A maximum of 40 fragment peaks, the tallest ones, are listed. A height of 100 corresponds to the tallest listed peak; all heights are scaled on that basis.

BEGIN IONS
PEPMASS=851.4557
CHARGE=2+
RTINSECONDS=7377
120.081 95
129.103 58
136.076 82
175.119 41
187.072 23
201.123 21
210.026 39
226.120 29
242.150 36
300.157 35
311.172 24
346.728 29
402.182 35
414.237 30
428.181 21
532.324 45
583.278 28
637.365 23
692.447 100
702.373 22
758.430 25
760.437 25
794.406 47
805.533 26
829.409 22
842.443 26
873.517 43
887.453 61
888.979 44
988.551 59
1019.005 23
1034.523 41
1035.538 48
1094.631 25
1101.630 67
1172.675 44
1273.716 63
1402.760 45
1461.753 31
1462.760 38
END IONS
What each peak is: 175.119 (y1), 532.324 (y5), 760.437 (y7), 873.517 (y8), 988.551 (y9), 1101.630 (y10), 1172.675 (y11), 1273.716 (y12), 637.365 (y12²⁺), 1402.760 (y13), 758.430 (y14²⁺), 187.072 (b2), 300.157 (b3), 829.409 (b8), 583.278 (b6-H2O), 842.443 (precursor-H2O²⁺), 414.237 (internal-LDKG)
Best candidate: DAIETALDLLDKGTAR
P(correct): 99%
Molecular formula: C72H124N20O27
Error: +1.4 ppm
Matched intensity: 40%
Bond coverage: 10 of 15
Measured neutral mass: 1700.897 Da

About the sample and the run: The peptides result from digestion with trypsin. Spectrometer: Q Exactive.